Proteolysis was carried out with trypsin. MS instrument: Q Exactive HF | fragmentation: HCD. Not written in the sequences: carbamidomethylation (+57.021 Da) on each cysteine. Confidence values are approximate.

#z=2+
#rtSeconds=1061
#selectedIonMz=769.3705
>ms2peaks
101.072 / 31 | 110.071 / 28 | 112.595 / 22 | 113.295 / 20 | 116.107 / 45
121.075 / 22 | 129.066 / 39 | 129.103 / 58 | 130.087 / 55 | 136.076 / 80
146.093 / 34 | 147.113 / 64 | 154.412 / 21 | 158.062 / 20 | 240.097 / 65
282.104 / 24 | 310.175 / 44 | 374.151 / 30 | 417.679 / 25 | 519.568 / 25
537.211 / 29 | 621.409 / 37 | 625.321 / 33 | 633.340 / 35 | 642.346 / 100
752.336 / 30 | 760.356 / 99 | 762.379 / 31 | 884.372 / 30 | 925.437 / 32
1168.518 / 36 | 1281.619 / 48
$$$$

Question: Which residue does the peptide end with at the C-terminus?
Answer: It is lysine (K).

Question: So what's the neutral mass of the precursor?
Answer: Result 1536.726 Da; calc: (m/z − 1.00728) × 2.

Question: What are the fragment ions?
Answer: {"a1": 101.072, "imm. H": 110.071, "y1-H2O": 129.103, "y1-NH3": 130.087, "imm. Y": 136.076, "y1": 147.113, "b2-NH3": 240.097, "y2": 310.175, "y5": 625.321, "precursor-H2O^2": 760.356, "y6": 762.379, "y7": 925.437, "y9": 1168.518, "y10": 1281.619}

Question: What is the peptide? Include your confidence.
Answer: QQLNEYHSEVYK
Chance of being right: 0.99

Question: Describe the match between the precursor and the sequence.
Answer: The calculated value is m/z 769.3677, and the resulting error is +3.6 ppm.